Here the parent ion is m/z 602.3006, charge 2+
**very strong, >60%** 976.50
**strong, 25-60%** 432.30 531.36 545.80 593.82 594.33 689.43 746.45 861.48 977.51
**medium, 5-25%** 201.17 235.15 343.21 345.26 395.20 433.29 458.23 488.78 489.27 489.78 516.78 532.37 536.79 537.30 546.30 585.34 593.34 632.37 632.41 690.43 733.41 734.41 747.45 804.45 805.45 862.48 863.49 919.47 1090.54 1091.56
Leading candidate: INDN(deam)GGTVSLGR, 98%
Mods: deamidation on N4 | Monoisotopic mass: 1202.5891 Da | Bonds covered: 9 of 11 | Measured neutral mass: 1202.587 Da | Order taken from the database: L10-R12
Matched peaks: b3 at 343.21 | y3 at 345.26 | y4 at 432.30 | y4 isotope at 433.29 | b4 at 458.23 | y10++ at 488.78 | y5 at 531.36 | y5 isotope at 532.37 | y11-H2O++ at 536.79 | y11++ at 545.80 | precursor-H2O++ at 593.34 | y6 at 632.41 | y7 at 689.43 | y7 isotope at 690.43 | y8 at 746.45 | y9 at 861.48 | y9 isotope at 862.48 | y10 at 976.50 | y10 isotope at 977.51 | y11 at 1090.54

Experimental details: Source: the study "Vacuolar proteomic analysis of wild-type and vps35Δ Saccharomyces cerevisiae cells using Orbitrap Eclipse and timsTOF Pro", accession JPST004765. The biological source of the sample is Saccharomyces cerevisiae. The protease used was trypsin. Fragments were measured at unit resolution, so match them within 0.5 m/z.